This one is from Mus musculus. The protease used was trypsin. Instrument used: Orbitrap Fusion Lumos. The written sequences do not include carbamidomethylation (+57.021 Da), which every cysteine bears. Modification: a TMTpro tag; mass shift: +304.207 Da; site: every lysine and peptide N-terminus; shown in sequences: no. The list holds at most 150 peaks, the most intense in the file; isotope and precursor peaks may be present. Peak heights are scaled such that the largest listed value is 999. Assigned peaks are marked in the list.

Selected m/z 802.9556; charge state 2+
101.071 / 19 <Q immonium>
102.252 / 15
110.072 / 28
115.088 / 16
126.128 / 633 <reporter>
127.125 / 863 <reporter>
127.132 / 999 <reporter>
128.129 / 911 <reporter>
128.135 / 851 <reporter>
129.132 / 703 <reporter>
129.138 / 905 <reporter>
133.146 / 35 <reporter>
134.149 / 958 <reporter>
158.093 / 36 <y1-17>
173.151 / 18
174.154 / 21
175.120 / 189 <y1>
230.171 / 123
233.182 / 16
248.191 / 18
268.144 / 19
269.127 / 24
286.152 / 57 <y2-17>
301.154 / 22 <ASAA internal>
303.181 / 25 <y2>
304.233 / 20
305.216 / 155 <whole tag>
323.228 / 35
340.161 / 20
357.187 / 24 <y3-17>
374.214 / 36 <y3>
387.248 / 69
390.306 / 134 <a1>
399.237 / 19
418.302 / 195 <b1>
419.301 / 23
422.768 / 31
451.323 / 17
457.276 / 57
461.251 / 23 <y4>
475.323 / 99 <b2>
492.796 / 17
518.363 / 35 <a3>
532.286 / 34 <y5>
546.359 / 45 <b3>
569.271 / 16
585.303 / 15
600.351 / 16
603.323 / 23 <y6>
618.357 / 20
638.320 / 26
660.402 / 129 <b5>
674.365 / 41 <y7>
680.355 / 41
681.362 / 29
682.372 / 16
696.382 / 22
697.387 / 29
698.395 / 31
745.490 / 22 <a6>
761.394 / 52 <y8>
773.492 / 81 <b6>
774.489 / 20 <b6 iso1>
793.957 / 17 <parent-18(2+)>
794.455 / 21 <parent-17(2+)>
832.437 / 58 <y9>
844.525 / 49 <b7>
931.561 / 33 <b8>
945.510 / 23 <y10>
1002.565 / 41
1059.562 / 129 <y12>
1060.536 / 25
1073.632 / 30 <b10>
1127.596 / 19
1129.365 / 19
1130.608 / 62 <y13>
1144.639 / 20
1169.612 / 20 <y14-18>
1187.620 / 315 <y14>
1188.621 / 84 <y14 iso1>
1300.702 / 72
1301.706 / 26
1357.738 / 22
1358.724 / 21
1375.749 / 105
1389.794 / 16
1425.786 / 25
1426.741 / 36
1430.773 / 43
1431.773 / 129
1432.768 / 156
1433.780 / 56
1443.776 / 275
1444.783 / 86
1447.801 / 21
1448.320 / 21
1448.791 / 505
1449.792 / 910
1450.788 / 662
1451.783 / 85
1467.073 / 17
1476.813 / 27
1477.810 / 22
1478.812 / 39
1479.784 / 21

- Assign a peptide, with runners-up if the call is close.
  LGAGGLASAAASAQR 99%

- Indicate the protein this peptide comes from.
  Proline-rich transmembrane protein 1 (Prrt1, O35449), residues 59 to 73.

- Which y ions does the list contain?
  y1, y2, y3, y4, y5, y6, y7, y8, y9, y10, y12, y13 and y14.